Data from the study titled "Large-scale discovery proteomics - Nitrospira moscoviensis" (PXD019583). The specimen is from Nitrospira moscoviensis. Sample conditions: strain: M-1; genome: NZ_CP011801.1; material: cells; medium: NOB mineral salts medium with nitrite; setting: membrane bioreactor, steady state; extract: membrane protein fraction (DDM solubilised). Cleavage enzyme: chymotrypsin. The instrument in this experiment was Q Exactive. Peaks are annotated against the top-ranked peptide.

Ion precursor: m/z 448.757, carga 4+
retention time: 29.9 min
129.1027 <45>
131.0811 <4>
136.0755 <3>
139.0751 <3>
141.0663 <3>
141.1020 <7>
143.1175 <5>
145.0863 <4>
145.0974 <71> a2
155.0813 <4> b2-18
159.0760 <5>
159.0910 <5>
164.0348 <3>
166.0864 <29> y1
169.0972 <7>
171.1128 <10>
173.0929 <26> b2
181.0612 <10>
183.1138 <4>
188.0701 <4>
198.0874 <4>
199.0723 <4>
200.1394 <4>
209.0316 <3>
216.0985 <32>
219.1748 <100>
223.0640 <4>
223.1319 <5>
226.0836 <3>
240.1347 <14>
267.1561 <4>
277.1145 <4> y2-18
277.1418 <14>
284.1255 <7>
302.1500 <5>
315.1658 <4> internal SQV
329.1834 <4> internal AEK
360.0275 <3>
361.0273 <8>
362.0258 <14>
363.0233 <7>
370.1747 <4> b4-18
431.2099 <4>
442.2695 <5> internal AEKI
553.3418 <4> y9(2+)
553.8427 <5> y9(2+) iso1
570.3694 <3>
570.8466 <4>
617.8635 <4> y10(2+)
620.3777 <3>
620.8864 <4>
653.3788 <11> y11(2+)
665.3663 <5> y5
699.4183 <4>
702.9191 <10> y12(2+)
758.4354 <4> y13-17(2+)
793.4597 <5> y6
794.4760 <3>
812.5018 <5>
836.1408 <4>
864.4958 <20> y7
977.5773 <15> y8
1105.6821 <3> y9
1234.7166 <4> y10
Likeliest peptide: TASQVAEKIAKRLTEF, 99%
Theoretical neutral mass: 1790.9890 Da
Intensity explained: 38%
Bond coverage: 10 of 15
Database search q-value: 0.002
Source protein: Uncharacterized protein (NITMOv2_3415, A0A0K2GGR2)
Residues: 97-112
Neutral mass: 1790.999 Da
Order not shown by the fragments: T1-A2, S3-Q4, R12-E15